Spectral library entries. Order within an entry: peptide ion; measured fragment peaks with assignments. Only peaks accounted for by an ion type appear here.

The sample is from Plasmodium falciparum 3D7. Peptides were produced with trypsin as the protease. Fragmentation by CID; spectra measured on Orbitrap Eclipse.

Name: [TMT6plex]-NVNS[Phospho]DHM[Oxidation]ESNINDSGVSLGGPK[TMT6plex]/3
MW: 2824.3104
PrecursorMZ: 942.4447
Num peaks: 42
473.328 28 y2
530.350 33 y3
587.371 100 y4
626.346 8 b4-H3PO4
700.456 30 y5
727.284 9 b10²⁺
734.838 14 b11-H3PO4²⁺
735.339 15 b11-H3PO4²⁺ M+1
741.372 9 b5-H3PO4
783.828 14 b11²⁺
784.328 15 b11²⁺ M+1
787.487 95 y6
839.351 11 b5
840.851 13 b12²⁺
849.372 20 b13-H3PO4²⁺
849.874 25 b13-H3PO4²⁺ M+1
886.555 9 y7
898.360 26 b13²⁺
898.863 33 b13²⁺ M+1
921.111 15 precursor-CH4SO³⁺
921.445 40 precursor-CH4SO³⁺ M+1
970.932 22 b16-H3PO4²⁺
971.435 34 b16-H3PO4²⁺ M+1
993.992 10 y17²⁺
994.492 15 y17²⁺ M+1
1011.414 13 b16-NH3²⁺
1019.922 25 b16²⁺
1020.424 55 b16²⁺ M+1
1030.609 44 y9
1054.440 12 b17-H2O²⁺
1054.935 23 b17-H2O²⁺ M+1
1070.989 8 b18-H3PO4²⁺
1071.492 14 b18-H3PO4²⁺ M+1
1099.504 9 b19-H3PO4²⁺
1100.004 15 b19-H3PO4²⁺ M+1
1110.976 22 b18-H2O²⁺
1111.476 40 b18-NH3²⁺
1119.989 10 b18²⁺
1120.482 19 b18²⁺ M+1
1145.636 14 y10
1148.491 8 b19²⁺
1259.680 33 y11
Confidence in the match: firm, 98%

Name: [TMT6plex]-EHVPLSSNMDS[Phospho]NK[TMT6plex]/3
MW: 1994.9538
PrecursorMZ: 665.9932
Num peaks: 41
230.170 4 tag ion
346.700 4 b4²⁺
376.276 16 y1
403.243 17 b5²⁺
437.753 8 b6-H2O²⁺
446.759 6 b6²⁺
452.196 4 y5²⁺
481.270 4 b7-H2O²⁺
490.275 5 b7²⁺
490.319 12 y2
496.273 17 b2
538.291 15 b8-H2O²⁺
547.297 30 b8²⁺
552.734 4 y7²⁺
559.341 14 y3-H3PO4
567.346 5 a3
595.341 100 b3
596.252 5 y8²⁺
612.817 35 b9²⁺
613.318 36 b9²⁺ M+1
652.331 17 y10-H3PO4²⁺
657.320 16 y3
670.331 7 b10²⁺
670.831 7 b10²⁺ M+1
674.369 36 y4-H3PO4
692.313 5 y10-H2O²⁺
692.810 14 y10-NH3²⁺
701.319 27 y10²⁺
701.821 31 y10²⁺ M+1
704.841 9 b11-H3PO4²⁺
745.320 6 b11-NH3²⁺
761.864 10 b12-H3PO4²⁺
762.365 13 b12-H3PO4²⁺ M+1
772.345 19 y4
805.406 8 y5-H3PO4
805.480 12 b5
892.510 7 b6
903.387 8 y5
1017.428 4 y6
1104.458 5 y7
1191.491 4 y8
Confidence in the match: firm, 99%

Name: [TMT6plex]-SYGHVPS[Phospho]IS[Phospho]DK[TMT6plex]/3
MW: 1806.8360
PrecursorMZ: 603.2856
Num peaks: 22
230.170 8 tag ion
337.677 18 b4²⁺
376.276 60 y1
387.211 21 b5²⁺
469.234 58 y6-H3PO4²⁺
470.248 9 b7-H3PO4²⁺
491.303 8 y2
518.222 48 y6²⁺
518.768 15 y7-H3PO4²⁺
526.790 25 b8-H3PO4²⁺
537.287 4 b3
560.323 16 y3-H3PO4
610.288 4 b9-H3PO4²⁺
658.302 9 y3
667.803 7 b10-H3PO4²⁺
673.409 4 y4-H3PO4
674.346 26 b4
716.792 4 b10²⁺
745.420 5 a5
773.415 100 b5
937.459 10 y6-H3PO4
1035.436 4 y6
Confidence in the match: firm, 99%

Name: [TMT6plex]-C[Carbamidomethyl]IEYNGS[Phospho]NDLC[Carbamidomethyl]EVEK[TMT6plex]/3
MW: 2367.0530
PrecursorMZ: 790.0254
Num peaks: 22
290.080 3 int C[Carbamidomethyl]E
376.276 30 y1
389.149 4 int DLC[Carbamidomethyl]
438.228 2 y5-H2O²⁺
447.234 8 y5²⁺
487.308 8 y2-H2O
503.285 3 b2
503.776 2 y6²⁺
505.318 100 y2
586.376 3 y3-H2O
604.387 28 y3
632.328 8 b3
715.419 3 y4-H2O
733.429 19 y4
795.391 4 b4
893.460 13 y5
909.434 6 b5
1362.519 5 b9
1377.629 2 b10-H3PO4
1378.631 2 b10-H3PO4 M+1
1475.606 14 b10
1476.609 15 b10 M+1
Confidence in the match: firm, 99%

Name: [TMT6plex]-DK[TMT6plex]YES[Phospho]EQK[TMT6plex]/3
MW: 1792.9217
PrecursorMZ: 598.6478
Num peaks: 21
230.170 25 tag ion
345.197 43 b1
351.731 13 b2²⁺
376.276 21 y1
433.263 24 b3²⁺
487.310 7 y2-NH3
497.784 100 b4²⁺
504.335 34 y2
532.295 70 b5-H3PO4²⁺
592.643 10 precursor-H2O³⁺
596.816 35 b6-H3PO4²⁺
615.366 8 y3-H2O
633.377 27 y3
660.845 14 b7-H3PO4²⁺
676.385 72 y7-H3PO4²⁺
702.398 46 y4-H3PO4
709.832 5 b7²⁺
725.378 24 y7²⁺
800.376 10 y4
831.441 14 y5-H3PO4
994.505 9 y6-H3PO4
Confidence in the match: firm, 99%

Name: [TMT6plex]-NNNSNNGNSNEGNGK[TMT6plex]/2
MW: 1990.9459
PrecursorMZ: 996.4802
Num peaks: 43
344.213 11 b1
433.298 25 y2
458.257 15 b2
547.341 11 y3
572.300 27 b3
604.363 99 y4
659.332 19 b4
715.395 21 y5-H2O
733.406 29 y5
773.376 41 b5
847.449 32 y6
870.392 15 b6-NH3
887.419 50 b6
934.481 49 y7
944.441 14 b7
987.970 13 precursor-NH3²⁺
1031.498 11 y8-NH3
1041.458 17 b8-NH3
1048.525 20 y8
1058.484 45 b8
1088.521 13 y9-NH3
1105.546 68 y9
1145.516 22 b9
1202.563 20 y10-NH3
1219.589 46 y10
1242.533 17 b10-NH3
1259.560 35 b10
1316.606 17 y11-NH3
1333.633 33 y11
1360.607 11 a11
1371.576 47 b11-NH3
1388.602 100 b11
1403.640 17 y12-NH3
1420.665 44 y12
1445.624 17 b12
1517.681 16 y13-NH3
1534.708 25 y13
1542.641 22 b13-NH3
1559.667 32 b13
1599.662 13 b14-NH3
1616.688 22 b14
1631.725 18 y14-NH3
1648.751 25 y14
Confidence in the match: firm, 99%